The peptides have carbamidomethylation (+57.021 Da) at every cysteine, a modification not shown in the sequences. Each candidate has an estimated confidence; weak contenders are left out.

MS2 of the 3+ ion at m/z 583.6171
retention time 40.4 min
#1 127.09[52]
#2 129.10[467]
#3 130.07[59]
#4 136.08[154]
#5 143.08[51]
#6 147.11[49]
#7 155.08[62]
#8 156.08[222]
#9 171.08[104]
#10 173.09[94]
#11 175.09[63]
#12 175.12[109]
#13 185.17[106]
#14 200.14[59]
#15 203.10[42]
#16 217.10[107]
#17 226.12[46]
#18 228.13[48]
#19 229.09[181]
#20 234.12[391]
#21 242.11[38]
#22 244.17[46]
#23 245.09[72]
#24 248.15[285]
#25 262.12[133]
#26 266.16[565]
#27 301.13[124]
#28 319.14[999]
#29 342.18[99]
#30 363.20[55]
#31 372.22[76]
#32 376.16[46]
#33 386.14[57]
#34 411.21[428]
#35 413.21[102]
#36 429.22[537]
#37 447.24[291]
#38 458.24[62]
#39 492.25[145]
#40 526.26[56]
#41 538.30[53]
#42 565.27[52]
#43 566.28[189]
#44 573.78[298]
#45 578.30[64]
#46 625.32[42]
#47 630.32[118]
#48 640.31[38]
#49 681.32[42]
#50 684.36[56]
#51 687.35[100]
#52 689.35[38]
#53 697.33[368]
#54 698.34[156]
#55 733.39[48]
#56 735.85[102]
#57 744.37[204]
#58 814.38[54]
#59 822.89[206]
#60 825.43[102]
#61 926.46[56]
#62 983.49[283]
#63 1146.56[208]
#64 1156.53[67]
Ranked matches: {"NFNNLYGTKGNYTSR": 0.99}
Modifications: none
Mass error: +1.0 ppm
Share of listed intensity explained: 34%
Source protein: Tripartite motif-containing protein 29 (TRIM29, Q14134)
Protein positions: 501-515
Observed mass: 1747.829 Da
Order not fixed by the main ion series: N1-F2, T13-S14
Marked peaks:
mz,ion
175.12,y1
363.20,y3
526.26,y4
640.31,y5
697.33,y6
825.43,y7
413.21,y7²⁺
926.46,y8
983.49,y9
492.25,y9²⁺
1146.56,y10
573.78,y10²⁺
630.32,y11²⁺
687.35,y12²⁺
744.37,y13²⁺
262.12,b2
376.16,b3
565.27,y10-NH3²⁺
735.85,y13-NH3²⁺
245.09,b2-NH3
234.12,a2
342.18,internal NNL
136.08,immonium Y

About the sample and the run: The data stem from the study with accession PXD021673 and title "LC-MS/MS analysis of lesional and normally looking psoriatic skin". The sample material stems from Homo sapiens. The enzyme used for digestion was trypsin. Precursors were fragmented using HCD; instrument: Q Exactive.